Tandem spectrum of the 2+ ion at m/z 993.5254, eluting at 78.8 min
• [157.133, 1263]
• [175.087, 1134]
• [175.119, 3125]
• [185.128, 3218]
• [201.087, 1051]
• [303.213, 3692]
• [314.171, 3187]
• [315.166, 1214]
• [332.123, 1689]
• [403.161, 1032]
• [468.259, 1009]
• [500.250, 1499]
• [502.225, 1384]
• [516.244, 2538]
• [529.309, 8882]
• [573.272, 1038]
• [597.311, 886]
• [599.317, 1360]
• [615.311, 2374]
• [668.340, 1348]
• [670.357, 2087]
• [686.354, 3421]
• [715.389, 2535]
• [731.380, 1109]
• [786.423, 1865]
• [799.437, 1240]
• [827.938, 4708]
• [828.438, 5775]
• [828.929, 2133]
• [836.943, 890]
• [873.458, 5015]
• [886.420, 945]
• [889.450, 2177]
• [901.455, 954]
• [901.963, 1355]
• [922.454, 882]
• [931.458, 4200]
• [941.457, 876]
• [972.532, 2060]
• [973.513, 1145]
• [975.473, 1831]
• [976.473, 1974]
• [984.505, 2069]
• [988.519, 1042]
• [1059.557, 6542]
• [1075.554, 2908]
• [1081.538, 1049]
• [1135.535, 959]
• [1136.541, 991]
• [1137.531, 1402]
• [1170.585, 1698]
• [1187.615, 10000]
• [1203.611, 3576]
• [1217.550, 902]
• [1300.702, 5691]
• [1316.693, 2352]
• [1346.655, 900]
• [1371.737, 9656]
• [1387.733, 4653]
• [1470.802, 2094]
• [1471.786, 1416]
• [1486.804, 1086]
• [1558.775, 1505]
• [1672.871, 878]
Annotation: a2 at 157.133, y1 at 175.119, b2 at 185.128, int AE at 201.087, y2 at 303.213, b3 at 314.171, int QSV at 315.166, int EW[+15.9949] at 332.123, int AEW[+15.9949] at 403.161, b4 at 516.244, y4 at 529.309, b5-H2O at 597.311, b5 at 615.311, b6-H2O at 668.340, b6 at 686.354, y5 at 715.389, y6 at 786.423, b7 at 799.437, y14-H2O^2 at 827.938, y14-NH3^2 at 828.438, y14^2 at 836.943, y7 at 873.458, y15^2 at 901.455, y15^2+i at 901.963, y8 at 972.532, y9 at 1059.557, y10-NH3 at 1170.585, y10 at 1187.615, y11 at 1300.702, y12 at 1371.737, y13 at 1470.802, y14 at 1672.871
Proposed peptide: LAEW[+15.9949]VAIQSVSAWPEKR (0.75)

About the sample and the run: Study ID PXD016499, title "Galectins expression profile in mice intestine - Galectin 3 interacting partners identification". The sample was prepared from Mus musculus. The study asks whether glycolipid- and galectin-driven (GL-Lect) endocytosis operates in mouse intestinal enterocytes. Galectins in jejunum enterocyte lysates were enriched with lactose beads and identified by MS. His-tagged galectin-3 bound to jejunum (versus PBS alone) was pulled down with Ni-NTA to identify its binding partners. Sample conditions: strain: C57BL/6; material: jejunum enterocytes. Proteolysis: trypsin. The fragments were produced by HCD.